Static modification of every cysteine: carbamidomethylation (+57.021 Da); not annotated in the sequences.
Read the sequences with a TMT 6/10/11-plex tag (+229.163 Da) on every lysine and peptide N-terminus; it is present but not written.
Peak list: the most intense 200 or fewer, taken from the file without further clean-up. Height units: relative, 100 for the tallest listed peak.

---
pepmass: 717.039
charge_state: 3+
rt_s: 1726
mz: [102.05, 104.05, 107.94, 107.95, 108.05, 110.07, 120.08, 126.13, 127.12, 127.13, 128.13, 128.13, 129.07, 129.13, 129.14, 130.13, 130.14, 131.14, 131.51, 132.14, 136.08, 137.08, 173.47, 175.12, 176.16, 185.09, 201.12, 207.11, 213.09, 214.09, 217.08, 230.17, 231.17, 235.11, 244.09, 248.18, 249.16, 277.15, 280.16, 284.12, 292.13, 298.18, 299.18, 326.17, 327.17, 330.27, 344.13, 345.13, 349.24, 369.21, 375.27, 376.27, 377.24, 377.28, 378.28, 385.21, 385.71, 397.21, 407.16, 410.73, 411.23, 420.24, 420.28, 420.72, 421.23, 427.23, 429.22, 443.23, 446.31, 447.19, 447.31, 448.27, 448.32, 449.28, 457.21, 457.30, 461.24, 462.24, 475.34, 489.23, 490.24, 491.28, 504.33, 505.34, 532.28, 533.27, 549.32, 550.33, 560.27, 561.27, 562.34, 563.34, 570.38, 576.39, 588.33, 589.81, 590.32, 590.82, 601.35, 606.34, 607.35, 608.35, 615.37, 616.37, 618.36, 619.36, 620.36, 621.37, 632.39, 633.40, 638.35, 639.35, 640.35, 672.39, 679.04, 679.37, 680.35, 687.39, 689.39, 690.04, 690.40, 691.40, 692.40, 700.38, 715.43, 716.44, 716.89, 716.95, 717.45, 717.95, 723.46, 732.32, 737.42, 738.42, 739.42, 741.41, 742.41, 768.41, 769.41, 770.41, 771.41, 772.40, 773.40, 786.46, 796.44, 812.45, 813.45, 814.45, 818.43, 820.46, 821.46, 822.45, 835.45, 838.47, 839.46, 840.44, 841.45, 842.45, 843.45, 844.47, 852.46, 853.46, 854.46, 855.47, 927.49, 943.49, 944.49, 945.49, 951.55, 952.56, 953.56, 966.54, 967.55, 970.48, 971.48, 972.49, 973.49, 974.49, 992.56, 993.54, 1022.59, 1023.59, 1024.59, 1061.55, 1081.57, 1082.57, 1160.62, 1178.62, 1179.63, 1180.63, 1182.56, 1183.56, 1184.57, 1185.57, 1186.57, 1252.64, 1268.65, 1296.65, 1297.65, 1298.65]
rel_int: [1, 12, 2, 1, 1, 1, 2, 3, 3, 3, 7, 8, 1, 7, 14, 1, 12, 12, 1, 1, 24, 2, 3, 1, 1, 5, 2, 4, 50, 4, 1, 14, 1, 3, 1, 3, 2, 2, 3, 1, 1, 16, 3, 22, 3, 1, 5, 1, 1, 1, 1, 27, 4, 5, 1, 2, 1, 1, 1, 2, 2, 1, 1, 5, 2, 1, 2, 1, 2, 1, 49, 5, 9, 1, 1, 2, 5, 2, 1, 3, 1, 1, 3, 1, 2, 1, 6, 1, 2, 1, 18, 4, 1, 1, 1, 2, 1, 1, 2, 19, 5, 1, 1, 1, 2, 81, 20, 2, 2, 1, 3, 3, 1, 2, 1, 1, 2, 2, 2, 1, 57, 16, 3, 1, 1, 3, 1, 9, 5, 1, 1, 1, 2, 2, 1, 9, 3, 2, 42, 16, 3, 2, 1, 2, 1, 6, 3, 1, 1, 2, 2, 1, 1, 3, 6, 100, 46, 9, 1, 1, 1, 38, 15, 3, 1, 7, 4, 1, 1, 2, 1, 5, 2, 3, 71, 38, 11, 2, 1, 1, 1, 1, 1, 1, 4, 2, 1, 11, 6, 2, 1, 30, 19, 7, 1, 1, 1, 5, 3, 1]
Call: FATGYAMPDIYAGDAK
Probability correct: 99%
Mods: only the fixed ones
Intensity explained: 86%
Source protein: Cellobiose dehydrogenase-like protein (CTHT_0022390, G0S434)
Organism: Chaetomium thermophilum
Measured neutral mass: 2148.095 Da
Peaks accounted for: y1 = 376.27, y2 = 447.31, y3 = 562.34, y4 = 619.36, y5 = 690.40, y6 = 853.46, y6++ = 427.23, y7 = 966.54, y8 = 1081.57, y9 = 1178.62, y9++ = 589.81, b1 = 377.24, b2 = 448.27, b3 = 549.32, b4 = 606.34, b5 = 769.41, b6 = 840.44, b7 = 971.48, b9 = 1183.56, b10 = 1296.65, y4-H2O = 601.35, y5-H2O = 672.39, y6-H2O = 835.45, y9-H2O = 1160.62, b4-H2O = 588.33, a1 = 349.24, a2 = 420.28, a5 = 741.41, a6 = 812.45, a7 = 943.49, a10 = 1268.65, int. AG = 129.07, int. PD-CO = 185.09, int. YA-CO = 207.11, int. PD = 213.09, int. YA = 235.11, int. AGD = 244.09, int. IY-CO = 249.16, int. IY = 277.15, int. GYA = 292.13, int. PDI = 326.17, int. MPD = 344.13, int. YAGD = 407.16, int. MPDI = 457.21, int. PDIY = 489.23, int. PDIYA = 560.27, immonium M = 104.05, immonium F = 120.08, immonium Y = 136.08, tag ion = 230.17, tag reporter = 126.13, tag reporter = 127.12, tag reporter = 127.13, tag reporter = 128.13, tag reporter = 128.13, tag reporter = 129.13, tag reporter = 129.14, tag reporter = 130.13, tag reporter = 130.14, tag reporter = 131.14, tag reporter 13C = 132.14, immonium Y 13C = 137.08, int. PD 13C = 214.09, tag ion 13C = 231.17, int. PDI 13C = 327.17, int. MPD 13C = 345.13, y1 13C = 377.28, y1 13C2 = 378.28, y2 13C = 448.32, b2 13C = 449.28, int. PDIY 13C = 490.24, b3 13C = 550.33, int. PDIYA 13C = 561.27, y3 13C = 563.34, y9++ 13C = 590.32, y9++ 13C2 = 590.82, b4 13C = 607.35, b4 13C2 = 608.35, y4 13C = 620.36, y4 13C2 = 621.37, y5 13C = 691.40, y5 13C2 = 692.40, a5 13C = 742.41, b5 13C = 770.41, b5 13C2 = 771.41, a6 13C = 813.45, a6 13C2 = 814.45, b6 13C = 841.45, b6 13C2 = 842.45, b6 13C3 = 843.45, y6 13C = 854.46, y6 13C2 = 855.47, a7 13C = 944.49, a7 13C2 = 945.49, y7 13C = 967.55, b7 13C = 972.49, b7 13C2 = 973.49, b7 13C3 = 974.49, y8 13C = 1082.57, y9 13C = 1179.63, y9 13C2 = 1180.63, b9 13C = 1184.57, b9 13C2 = 1185.57, b9 13C3 = 1186.57, b10 13C = 1297.65, b10 13C2 = 1298.65

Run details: The material is from Thermochaetoides thermophila. The sample: strain: CGMCC 3.17990; material: mycelium; medium: CCM medium; time: 3 days growth; temperature: 30, 50 and 55 °C mixed in one TMT set; fraction: 6. Protease for the digest: trypsin. How were the spectra acquired? On Q Exactive Plus, using HCD.